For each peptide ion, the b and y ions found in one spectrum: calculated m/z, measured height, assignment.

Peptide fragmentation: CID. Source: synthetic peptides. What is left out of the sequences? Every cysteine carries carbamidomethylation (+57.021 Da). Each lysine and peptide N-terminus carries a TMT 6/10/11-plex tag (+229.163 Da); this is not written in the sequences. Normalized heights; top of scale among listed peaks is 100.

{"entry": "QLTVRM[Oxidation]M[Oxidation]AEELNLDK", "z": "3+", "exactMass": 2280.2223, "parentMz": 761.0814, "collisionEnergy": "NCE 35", "mass_to_charge": [376.28, 491.30, 661.34, 718.43, 725.87, 831.51, 953.48, 962.51], "intensity": [8, 2, 2, 100, 2, 2, 6, 2], "annotation": ["y_1", "y_2", "b_9++", "y_4", "b_10++", "y_5", "b_14++", "y_14++"]}

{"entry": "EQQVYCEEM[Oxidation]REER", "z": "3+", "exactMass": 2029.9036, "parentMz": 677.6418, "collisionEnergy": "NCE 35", "mass_to_charge": [304.16, 615.33, 714.40, 864.38, 865.38, 877.46, 928.90], "intensity": [50, 12, 25, 100, 12, 12, 50], "annotation": ["y_2", "b_3", "b_4", "b_11++", "y_6", "b_5", "b_12++"]}

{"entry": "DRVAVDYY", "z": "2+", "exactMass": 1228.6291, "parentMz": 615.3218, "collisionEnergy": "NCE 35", "mass_to_charge": [336.21, 345.20, 385.74, 443.23, 501.30, 524.78, 600.37, 770.47, 885.50, 1048.56], "intensity": [1, 5, 3, 100, 1, 14, 1, 2, 6, 2], "annotation": ["b_4++", "b_1", "b_5++", "y_7++", "b_2", "b_7++", "b_3", "b_5", "b_6", "b_7"]}